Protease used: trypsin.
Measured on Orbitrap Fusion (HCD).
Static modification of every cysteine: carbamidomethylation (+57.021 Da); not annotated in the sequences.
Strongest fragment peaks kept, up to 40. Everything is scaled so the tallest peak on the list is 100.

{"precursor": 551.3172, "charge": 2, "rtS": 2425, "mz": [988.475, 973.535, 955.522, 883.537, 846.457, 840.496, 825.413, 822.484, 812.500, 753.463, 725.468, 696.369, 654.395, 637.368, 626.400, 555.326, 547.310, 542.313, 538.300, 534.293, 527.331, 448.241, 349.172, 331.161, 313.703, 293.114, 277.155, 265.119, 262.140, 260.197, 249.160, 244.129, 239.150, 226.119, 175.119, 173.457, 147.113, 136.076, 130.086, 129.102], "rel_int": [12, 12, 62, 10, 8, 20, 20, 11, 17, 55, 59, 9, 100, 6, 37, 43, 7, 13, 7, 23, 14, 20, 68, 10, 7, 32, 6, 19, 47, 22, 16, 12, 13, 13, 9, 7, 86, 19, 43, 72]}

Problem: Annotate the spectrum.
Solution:
147.113,y1 +K
262.140,y2 +D
349.172,y3 +S
448.241,y4 +V
547.310,y5 +V
846.457,y8 +EGI
555.326,b5
654.395,b6 +V
753.463,b7 +V
840.496,b8 +S
955.522,b9 +D
129.102,y1-H2O
130.086,y1-NH3
244.129,y2-H2O
331.161,y3-H2O
239.150,b2-NH3
538.300,b5-NH3
637.368,b6-NH3
822.484,b8-H2O
527.331,a5
626.400,a6
725.468,a7
812.500,a8
542.313,precursor-H2O++

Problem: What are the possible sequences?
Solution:
  VREGIVVSDK, probability 99%

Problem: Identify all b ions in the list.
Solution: b5, b6, b7, b8 and b9.